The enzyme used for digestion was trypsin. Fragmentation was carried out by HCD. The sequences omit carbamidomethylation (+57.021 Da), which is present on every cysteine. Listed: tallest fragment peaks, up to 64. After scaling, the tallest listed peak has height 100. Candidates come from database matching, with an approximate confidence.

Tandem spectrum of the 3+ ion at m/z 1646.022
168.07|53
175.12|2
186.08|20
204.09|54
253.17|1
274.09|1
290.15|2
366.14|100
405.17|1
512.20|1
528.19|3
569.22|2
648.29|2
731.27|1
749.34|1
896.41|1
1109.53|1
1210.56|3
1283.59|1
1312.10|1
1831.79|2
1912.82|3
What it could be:
- SLGSGGSVSQLFSNFTGSVDDR with an N-glycan of about 2718 Da, composition not settled, taking the precursor as the M+1 isotope peak - 90%
Observed mass: 4935.044 Da
What each peak is:
175.12 → y1
290.15 → y2
405.17 → y3
648.29 → y6
749.34 → y7
896.41 → y8
168.07 → HexNAc-2H2O oxonium
186.08 → HexNAc-H2O oxonium
204.09 → HexNAc oxonium
366.14 → HexHexNAc oxonium
528.19 → Hex2HexNAc oxonium
1210.56 → Y1^2+
1312.10 → Y2^2+